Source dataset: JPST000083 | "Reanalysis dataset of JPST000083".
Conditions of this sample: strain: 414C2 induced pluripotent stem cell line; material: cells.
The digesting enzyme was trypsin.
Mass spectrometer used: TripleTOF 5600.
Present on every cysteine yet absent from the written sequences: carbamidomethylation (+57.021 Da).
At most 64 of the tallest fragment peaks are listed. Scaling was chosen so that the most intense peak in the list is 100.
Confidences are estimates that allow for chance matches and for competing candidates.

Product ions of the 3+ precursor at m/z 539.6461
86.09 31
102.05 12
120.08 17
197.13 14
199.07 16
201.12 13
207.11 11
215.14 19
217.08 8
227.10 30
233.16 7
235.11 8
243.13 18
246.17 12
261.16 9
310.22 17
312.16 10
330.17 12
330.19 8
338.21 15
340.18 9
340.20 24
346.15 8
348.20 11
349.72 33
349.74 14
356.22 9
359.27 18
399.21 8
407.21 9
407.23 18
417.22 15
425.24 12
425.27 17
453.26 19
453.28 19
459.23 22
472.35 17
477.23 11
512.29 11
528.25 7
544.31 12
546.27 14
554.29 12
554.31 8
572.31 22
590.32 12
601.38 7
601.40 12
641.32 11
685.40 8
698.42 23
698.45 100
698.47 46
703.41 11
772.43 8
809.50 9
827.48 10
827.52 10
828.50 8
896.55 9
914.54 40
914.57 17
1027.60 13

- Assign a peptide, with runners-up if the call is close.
  ELISFLSEPEILVK
How sure: 0.99

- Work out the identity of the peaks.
  215.14 a2
243.13 b2
312.16 internal LSE-H2O
330.17 internal LSE
338.21 b3-H2O
349.72 y6 2+
356.22 b3
359.27 y3
425.24 b4-H2O
472.35 y4
572.31 b5-H2O
590.32 b5
601.38 y5
685.40 b6-H2O
698.45 y6
703.41 b6
772.43 b7-H2O
827.48 y7
914.54 y8
1027.60 y9

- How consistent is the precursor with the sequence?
  The m/z calculates to 539.6430, so the error is +5.7 ppm.

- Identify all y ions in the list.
  y3, y4, y5, y6, y7, y8 and y9.